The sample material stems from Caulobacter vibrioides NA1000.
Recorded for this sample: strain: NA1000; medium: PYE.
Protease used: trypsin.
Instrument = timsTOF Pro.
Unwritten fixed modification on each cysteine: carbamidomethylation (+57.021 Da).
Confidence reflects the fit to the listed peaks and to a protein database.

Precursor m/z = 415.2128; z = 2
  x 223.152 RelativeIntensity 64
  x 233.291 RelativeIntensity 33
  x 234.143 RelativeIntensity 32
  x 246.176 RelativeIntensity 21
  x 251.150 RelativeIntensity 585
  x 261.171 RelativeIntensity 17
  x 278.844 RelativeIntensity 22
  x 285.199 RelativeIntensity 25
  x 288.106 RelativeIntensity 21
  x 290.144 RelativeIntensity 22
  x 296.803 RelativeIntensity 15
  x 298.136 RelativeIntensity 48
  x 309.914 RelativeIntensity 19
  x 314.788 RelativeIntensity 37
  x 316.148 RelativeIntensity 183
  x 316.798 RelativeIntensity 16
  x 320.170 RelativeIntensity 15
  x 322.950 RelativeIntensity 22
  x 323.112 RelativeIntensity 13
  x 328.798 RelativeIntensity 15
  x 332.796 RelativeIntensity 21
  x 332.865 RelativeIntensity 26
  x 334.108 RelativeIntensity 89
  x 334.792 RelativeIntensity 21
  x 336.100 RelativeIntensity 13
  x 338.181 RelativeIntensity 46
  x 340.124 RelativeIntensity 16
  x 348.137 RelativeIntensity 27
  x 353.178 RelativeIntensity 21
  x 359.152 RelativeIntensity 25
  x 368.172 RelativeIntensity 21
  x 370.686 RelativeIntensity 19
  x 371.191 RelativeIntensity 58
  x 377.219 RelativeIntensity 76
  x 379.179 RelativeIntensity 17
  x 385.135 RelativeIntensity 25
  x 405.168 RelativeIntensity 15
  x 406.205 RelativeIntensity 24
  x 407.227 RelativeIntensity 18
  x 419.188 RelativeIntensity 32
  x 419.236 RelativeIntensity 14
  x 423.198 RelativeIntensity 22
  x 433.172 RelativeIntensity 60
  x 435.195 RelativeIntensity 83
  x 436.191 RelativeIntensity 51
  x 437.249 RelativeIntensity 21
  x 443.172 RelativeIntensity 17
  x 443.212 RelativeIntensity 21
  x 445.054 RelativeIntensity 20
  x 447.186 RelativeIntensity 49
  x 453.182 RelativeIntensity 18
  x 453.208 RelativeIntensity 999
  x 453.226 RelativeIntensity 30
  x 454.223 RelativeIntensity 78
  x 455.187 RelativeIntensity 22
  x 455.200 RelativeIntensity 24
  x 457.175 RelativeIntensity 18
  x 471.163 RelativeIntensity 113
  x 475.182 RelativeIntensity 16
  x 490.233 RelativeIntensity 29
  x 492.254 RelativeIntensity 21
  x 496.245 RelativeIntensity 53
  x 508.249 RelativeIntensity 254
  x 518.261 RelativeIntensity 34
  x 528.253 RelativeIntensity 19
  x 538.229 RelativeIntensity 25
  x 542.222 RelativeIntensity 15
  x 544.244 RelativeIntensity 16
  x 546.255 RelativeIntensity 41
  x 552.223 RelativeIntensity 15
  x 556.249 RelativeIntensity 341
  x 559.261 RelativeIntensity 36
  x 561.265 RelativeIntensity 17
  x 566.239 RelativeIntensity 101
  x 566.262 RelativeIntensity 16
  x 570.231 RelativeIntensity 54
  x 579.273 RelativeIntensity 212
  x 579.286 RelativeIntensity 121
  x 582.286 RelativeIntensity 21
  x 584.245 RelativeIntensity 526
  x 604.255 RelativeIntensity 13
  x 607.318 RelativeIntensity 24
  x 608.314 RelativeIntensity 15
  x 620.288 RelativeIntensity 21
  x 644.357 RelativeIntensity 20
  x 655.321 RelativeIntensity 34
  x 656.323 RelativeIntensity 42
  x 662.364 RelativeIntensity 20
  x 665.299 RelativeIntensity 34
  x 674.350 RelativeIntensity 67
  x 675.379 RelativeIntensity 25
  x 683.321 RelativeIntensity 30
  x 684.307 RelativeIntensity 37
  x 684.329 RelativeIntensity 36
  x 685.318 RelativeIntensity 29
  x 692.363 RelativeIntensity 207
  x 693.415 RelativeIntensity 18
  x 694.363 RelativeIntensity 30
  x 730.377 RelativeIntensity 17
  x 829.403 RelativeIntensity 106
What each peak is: 246.176 y2+ | 377.219 y3+ | 492.254 y4+ | 579.286 y5+ | 290.144 y5++ | 692.363 y6+ | 251.150 b2+ | 338.181 b3+ | 453.208 b4+ | 584.245 b5+ | 683.321 b6+ | 561.265 y5-H2O+ | 674.350 y6-H2O+ | 320.170 b3-H2O+ | 435.195 b4-H2O+ | 566.239 b5-H2O+ | 665.299 b6-H2O+ | 223.152 a2+ | 655.321 a6+ | 406.205 precursor-H2O++ | 316.148 int(LSD) | 334.108 int(SDM) | 433.172 int(SDMV)
First choice: HLSDMVK 99%
Modified residues: none | Molecular formula: C35H60N10O11S | Source protein: Methyl-accepting chemotaxis protein (CCNA_00543, A0A0H3C4X3) | Observed mass: 828.411 Da | Residues the ladder does not order: none